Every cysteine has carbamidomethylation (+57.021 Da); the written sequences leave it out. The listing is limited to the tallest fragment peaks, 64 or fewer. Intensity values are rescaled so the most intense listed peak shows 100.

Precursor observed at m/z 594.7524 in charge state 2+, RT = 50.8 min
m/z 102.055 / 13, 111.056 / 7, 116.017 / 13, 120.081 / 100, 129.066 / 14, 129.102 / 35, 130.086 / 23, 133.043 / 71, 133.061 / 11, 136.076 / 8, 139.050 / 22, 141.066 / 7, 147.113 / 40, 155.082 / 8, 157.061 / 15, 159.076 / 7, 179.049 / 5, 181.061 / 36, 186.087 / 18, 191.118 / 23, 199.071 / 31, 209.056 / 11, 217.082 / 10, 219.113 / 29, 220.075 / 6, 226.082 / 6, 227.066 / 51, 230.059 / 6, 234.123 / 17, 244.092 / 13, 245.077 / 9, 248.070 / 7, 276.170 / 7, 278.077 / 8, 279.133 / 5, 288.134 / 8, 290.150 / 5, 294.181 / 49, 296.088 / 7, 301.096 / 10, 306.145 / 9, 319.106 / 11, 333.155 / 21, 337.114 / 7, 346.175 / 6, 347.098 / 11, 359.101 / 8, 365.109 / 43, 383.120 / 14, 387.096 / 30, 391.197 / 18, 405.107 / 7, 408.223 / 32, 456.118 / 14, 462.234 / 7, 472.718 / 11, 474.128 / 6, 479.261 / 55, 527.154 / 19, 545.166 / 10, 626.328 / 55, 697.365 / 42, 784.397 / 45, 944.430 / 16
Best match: EDCSAFANFK
ID confidence: 99%
Mods: only the fixed ones
Chemical formula: C51H73N13O18S
Precursor mass error: -1.2 ppm
Matched intensity: 72%
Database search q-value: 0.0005
Protein's organism: Brugia malayi
Residues the ladder does not order: E1-D2
Marked peaks:
m/z 102.055 / 13 a1, 111.056 / 7 ?, 116.017 / 13 ?, 120.081 / 100 Imm-F, 129.066 / 14 ?, 129.102 / 35 y1-H2O, 130.086 / 23 y1-NH3, 133.043 / 71 Imm-C(cam), 133.061 / 11 ?, 136.076 / 8 ?, 139.050 / 22 ?, 141.066 / 7 int. SA-H2O, 147.113 / 40 y1, 155.082 / 8 ?, 157.061 / 15 ?, 159.076 / 7 int. SA, 179.049 / 5 ?, 181.061 / 36 ?, 186.087 / 18 int. AN, 191.118 / 23 int. AF-CO, 199.071 / 31 ?, 209.056 / 11 ?, 217.082 / 10 a2, 219.113 / 29 int. AF, 220.075 / 6 int. CS-CO, 226.082 / 6 ?, 227.066 / 51 b2-H2O, 230.059 / 6 int. CS-H2O, 234.123 / 17 ?, 244.092 / 13 ?, 245.077 / 9 b2, 248.070 / 7 int. CS, 276.170 / 7 y2-H2O, 278.077 / 8 ?, 279.133 / 5 ?, 288.134 / 8 int. SAF-H2O, 290.150 / 5 int. AFA, 294.181 / 49 y2, 296.088 / 7 ?, 301.096 / 10 int. CSA-H2O, 306.145 / 9 int. SAF, 319.106 / 11 int. CSA, 333.155 / 21 int. FAN, 337.114 / 7 ?, 346.175 / 6 ?, 347.098 / 11 ?, 359.101 / 8 ?, 365.109 / 43 ?, 383.120 / 14 ?, 387.096 / 30 b3-H2O, 391.197 / 18 y3-NH3, 405.107 / 7 b3, 408.223 / 32 y3, 456.118 / 14 ?, 462.234 / 7 y4-NH3, 472.718 / 11 y8^2, 474.128 / 6 b4-H2O, 479.261 / 55 y4, 527.154 / 19 ?, 545.166 / 10 b5-H2O, 626.328 / 55 y5, 697.365 / 42 y6, 784.397 / 45 y7, 944.430 / 16 y8

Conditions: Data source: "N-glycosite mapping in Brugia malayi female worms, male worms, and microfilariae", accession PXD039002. Sample origin: Brugia malayi. Conditions of this sample: material: microfilariae; time: microfilariae; treatment: PNGase F deglycosylation in 18O water; extract: total tryptic peptides (no enrichment). Digest: trypsin. The instrument was Q Exactive, and the fragmentation method was HCD.